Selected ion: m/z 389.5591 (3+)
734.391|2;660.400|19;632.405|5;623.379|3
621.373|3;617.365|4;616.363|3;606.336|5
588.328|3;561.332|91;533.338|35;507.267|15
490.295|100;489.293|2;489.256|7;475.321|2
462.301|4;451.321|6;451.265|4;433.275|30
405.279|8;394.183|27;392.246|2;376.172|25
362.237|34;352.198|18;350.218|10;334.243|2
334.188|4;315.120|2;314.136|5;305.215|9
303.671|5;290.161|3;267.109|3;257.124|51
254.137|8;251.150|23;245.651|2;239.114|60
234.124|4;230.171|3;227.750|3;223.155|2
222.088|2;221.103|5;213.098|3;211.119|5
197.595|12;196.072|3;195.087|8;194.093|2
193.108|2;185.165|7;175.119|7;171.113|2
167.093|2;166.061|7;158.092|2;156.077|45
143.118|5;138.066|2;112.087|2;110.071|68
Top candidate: (+304.21)-GAGAVIHTH
Confidence: 0.99
Runners-up: none
PTMs: a TMTpro tag on the N-terminus
Chemical formula: C45[13C]7H84N14[15N]2O14
Backbone bonds with an ion: 8 of 8
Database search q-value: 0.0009
Source protein: Methylthioribulose-1-phosphate dehydratase (APIP, Q96GX9)
Neutral mass: 1165.655 Da
Termini: one end was not made by the enzyme
Stretches of unproven order: none
Peak labels:
m/z 110.071: H immonium
m/z 138.066: y1-H2O
m/z 143.118: internal AV-CO
m/z 156.077: y1
m/z 171.113: internal AV
m/z 197.595: y3(2+)
m/z 223.155: internal IH-CO
m/z 239.114: y2-H2O
m/z 251.150: internal IH
m/z 254.137: y4(2+)
m/z 257.124: y2
m/z 303.671: y5(2+)
m/z 305.215: cleaved tag
m/z 334.188: internal IHT-H2O
m/z 334.243: a1
m/z 350.218: internal VIH
m/z 352.198: internal IHT
m/z 362.237: b1
m/z 376.172: y3-H2O
m/z 394.183: y3
m/z 405.279: a2
m/z 433.275: b2
m/z 451.265: internal VIHT
m/z 462.301: a3
m/z 489.256: y4-H2O
m/z 490.295: b3
m/z 507.267: y4
m/z 533.338: a4
m/z 561.332: b4
m/z 588.328: y5-H2O
m/z 606.336: y5
m/z 632.405: a5
m/z 660.400: b5
m/z 734.391: y7

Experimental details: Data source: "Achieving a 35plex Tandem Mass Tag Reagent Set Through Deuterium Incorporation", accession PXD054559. Organism: Homo sapiens. Conditions of this sample: material: cells. The peptides come from proteins digested with trypsin. For these spectra the fragmentation method was HCD.